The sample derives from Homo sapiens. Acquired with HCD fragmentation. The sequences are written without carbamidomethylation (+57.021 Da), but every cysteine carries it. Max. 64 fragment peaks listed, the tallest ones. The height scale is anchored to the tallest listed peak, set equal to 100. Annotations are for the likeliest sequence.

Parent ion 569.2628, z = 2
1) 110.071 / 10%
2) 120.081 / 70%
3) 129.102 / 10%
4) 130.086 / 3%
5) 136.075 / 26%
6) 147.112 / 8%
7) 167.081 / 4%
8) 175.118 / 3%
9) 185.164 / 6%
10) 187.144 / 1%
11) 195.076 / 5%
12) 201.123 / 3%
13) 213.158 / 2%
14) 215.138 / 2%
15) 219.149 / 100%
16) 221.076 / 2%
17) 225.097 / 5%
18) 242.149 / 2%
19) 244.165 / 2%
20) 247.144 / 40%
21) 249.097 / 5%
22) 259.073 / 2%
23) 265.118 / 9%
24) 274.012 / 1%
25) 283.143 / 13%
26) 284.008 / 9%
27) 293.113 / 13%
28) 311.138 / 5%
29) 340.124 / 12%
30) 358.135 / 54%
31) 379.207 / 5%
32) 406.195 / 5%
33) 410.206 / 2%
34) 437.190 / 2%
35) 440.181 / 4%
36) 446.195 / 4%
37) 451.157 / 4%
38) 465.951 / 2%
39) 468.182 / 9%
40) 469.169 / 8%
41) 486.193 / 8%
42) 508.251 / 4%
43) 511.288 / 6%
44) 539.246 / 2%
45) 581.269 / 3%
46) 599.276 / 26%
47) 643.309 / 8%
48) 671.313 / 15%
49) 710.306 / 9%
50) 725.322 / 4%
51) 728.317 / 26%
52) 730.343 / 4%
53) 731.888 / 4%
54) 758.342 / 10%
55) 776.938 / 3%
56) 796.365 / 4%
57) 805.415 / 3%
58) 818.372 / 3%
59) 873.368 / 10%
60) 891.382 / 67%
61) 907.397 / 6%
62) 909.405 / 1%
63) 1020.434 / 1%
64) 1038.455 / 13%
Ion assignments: 221.076 (y2), 358.135 (y3), 486.193 (y4), 599.276 (y5), 728.317 (y6), 891.382 (y7), 446.195 (y7++), 1038.455 (y8), 247.144 (b2), 410.206 (b3), 539.246 (b4), 340.124 (y3-H2O), 468.182 (y4-H2O), 469.169 (y4-NH3), 581.269 (y5-H2O), 710.306 (y6-H2O), 873.368 (y7-H2O), 437.190 (y7-H2O++), 1020.434 (y8-H2O), 219.149 (a2), 225.097 (int(HS)), 242.149 (int(LQ)), 265.118 (int(YE-CO)), 283.143 (int(FY-CO)), 293.113 (int(YE)), 311.138 (int(FY)), 379.207 (int(LQH)), 406.195 (int(YEL)), 440.181 (int(FYE)), 508.251 (int(ELQH)), 110.071 (immonium H), 120.081 (immonium F), 136.075 (immonium Y)
Suggested sequence: VFYELQHSD [99%]
Modifications: none | Formula: C52H72N12O17 | Intensity explained: 80% | Bonds covered: 7 of 8 | Protein: Ubiquitin carboxyl-terminal hydrolase 7 (USP7, Q93009) | Protein's organism: Homo sapiens | Neutral mass: 1136.511 Da | Stretches of unproven order: S8-D9